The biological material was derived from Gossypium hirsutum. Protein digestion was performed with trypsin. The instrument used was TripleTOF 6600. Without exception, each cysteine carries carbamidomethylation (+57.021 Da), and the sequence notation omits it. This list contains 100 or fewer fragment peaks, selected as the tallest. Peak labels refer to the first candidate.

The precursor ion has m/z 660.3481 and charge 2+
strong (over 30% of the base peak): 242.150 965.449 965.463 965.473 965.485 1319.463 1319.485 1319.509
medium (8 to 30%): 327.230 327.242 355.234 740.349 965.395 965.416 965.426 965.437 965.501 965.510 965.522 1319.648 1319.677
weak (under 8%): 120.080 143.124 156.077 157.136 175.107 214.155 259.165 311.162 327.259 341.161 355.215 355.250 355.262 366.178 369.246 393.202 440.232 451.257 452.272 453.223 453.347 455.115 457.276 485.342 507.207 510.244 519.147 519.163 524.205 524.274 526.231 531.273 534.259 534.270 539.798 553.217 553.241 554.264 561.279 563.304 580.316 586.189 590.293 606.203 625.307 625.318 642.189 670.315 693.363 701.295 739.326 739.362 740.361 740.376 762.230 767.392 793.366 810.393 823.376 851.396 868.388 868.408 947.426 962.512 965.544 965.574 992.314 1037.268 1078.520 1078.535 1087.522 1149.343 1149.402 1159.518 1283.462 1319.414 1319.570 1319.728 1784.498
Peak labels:
ion	m/z
y1	156.077
a3	214.155
b3	242.150
a4	327.242
y3	341.161
b4	355.234
y4	440.232
y5	554.264
y6	740.349
y7	868.408
b9-NH3	962.512
y8	965.463
y9	1078.535
Top hit: AGLIPQWNVNAH
Chance of being right: 99%
Molecular formula: C60H90N18O16
Monoisotopic mass: 1318.6782 Da
Precursor mass error: +2.6 ppm
Matched intensity: 18%
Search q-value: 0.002
Measured neutral mass: 1318.682 Da
Specificity: one end was not made by the enzyme
Order not fixed by the main ion series: A1-L3, N10-A11